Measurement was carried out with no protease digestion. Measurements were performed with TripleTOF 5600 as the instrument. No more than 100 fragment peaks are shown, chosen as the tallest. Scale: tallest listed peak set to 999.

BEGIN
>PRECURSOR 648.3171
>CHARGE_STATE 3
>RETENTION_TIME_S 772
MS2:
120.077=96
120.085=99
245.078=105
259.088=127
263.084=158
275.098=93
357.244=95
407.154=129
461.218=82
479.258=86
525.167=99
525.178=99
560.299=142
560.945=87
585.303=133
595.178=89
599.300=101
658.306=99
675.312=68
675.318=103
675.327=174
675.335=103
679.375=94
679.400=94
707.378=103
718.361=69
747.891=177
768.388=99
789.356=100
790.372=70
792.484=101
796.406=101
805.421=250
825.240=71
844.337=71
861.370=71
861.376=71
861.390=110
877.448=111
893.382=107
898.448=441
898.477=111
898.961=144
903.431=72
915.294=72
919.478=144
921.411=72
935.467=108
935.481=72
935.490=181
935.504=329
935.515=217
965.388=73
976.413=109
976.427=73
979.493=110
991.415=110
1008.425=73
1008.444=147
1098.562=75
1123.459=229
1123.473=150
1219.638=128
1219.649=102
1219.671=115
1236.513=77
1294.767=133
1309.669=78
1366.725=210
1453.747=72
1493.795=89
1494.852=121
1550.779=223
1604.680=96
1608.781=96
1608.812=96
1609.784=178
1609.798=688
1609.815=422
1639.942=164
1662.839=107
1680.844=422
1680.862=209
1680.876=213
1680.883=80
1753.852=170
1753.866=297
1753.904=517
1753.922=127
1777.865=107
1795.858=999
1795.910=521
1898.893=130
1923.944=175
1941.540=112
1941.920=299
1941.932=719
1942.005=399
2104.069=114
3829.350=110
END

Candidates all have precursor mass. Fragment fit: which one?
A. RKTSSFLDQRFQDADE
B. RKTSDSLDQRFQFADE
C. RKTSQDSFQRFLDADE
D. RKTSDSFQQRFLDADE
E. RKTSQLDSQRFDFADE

Option A, RKTSSFLDQRFQDADE.

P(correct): 99%
Matched peaks: 1795.86 is b(15) | 898.45 is b(15) 2+ | 1609.82 is b(13) | 1680.84 is b(14) | 805.42 is b(13) 2+ | 1123.46 is y(9) | 1366.73 is b(11) | 935.49 is b(8) | 747.89 is b(12) 2+ | 263.08 is y(2) | 1008.44 is y(8) | 991.42 is y(8)-NH3 | 1662.84 is b(14)-H2O | 1777.87 is b(15)-H2O | 245.08 is y(2)-H2O | 707.38 is b(6) | 1219.65 is b(10) | 796.41 is b(13)-H2O 2+